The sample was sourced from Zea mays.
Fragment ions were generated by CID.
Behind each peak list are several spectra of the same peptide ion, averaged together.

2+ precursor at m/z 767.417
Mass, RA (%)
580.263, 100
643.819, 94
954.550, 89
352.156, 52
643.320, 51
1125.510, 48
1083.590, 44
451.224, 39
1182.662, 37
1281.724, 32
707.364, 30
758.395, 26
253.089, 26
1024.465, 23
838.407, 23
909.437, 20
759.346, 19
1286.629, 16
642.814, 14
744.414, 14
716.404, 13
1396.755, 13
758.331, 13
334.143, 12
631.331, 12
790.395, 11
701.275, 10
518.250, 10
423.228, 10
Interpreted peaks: 253.089 -> b_2; 334.143 -> b_3-18; 352.156 -> b_3; 423.228 -> a_4; 451.224 -> b_4; 518.250 -> y_4; 580.263 -> b_5; 631.331 -> y_5; 744.414 -> y_6; 758.395 -> precursor-18^2; 790.395 -> b_7; 954.550 -> y_8; 1083.590 -> y_9; 1182.662 -> y_10; 1281.724 -> y_11; 1396.755 -> y_12
Peptide candidates:
1. HDVVEPILLEVDR (0.99)
Monoisotopic mass: 1532.8199 Da | Explained intensity: 58% | Bonds covered: 8 of 12